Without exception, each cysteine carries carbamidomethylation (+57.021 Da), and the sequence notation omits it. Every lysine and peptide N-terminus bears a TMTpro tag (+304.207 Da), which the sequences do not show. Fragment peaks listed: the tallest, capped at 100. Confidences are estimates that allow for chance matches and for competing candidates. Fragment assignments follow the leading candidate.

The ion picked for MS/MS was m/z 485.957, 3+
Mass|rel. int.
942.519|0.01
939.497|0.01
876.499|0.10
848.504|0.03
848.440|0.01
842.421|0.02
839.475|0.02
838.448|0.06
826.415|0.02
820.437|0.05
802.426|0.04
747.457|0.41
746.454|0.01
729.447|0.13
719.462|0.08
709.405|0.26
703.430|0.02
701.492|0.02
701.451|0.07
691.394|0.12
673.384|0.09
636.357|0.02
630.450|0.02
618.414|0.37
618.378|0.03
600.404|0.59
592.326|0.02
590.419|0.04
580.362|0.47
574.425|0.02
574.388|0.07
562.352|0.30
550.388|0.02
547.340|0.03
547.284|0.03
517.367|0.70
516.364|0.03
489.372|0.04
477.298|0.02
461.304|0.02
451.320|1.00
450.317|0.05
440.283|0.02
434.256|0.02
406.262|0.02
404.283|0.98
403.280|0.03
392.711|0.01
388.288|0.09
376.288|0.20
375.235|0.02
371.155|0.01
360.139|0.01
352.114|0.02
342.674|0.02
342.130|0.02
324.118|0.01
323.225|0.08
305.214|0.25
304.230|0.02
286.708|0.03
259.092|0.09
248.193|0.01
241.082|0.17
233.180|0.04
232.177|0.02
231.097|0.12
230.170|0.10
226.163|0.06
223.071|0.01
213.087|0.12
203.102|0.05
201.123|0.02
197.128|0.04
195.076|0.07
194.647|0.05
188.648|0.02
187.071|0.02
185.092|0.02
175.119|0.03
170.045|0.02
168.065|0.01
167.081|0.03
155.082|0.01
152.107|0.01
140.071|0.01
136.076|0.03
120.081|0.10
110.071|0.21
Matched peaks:
451.32	y1 +K
226.16	y1^2
580.36	y2 +E
709.41	y3 +E
838.45	y4 +E
939.50	y5 +T
404.28	b1 +V
517.37	b2 +L
618.41	b3 +T
747.46	b4 +E
876.50	b5 +E
562.35	y2-H2O
691.39	y3-H2O
820.44	y4-H2O
600.40	b3-H2O
729.45	b4-H2O
376.29	a1
489.37	a2
590.42	a3
719.46	a4
848.50	a5
203.10	int(TE-CO)
213.09	int(TE-H2O)
231.10	int(TE)
241.08	int(EE-H2O)
259.09	int(EE)
342.13	int(TEE-H2O)
360.14	int(TEE)
305.21	whole tag
Putative IDs:
1. VLTEEEK	0.90
2. VITEEEK	0.05
These differ only by I and L, which have the same mass.
Modified residues: only the fixed ones
Matched intensity: 77%
Bonds covered: 6 of 6
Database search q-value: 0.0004
Precursor neutral mass: 1454.849 Da
Order taken from the database: none

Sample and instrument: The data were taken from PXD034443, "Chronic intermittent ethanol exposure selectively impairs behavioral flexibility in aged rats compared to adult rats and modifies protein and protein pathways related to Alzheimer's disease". The sample was sourced from Rattus norvegicus. Conditions of this sample: material: hippocampus; time: young adult (8 weeks old at start); tmt mix: ethanol gavage and water gavage rats; fraction: 20. Digested with trypsin. Spectrometer: Q Exactive HF.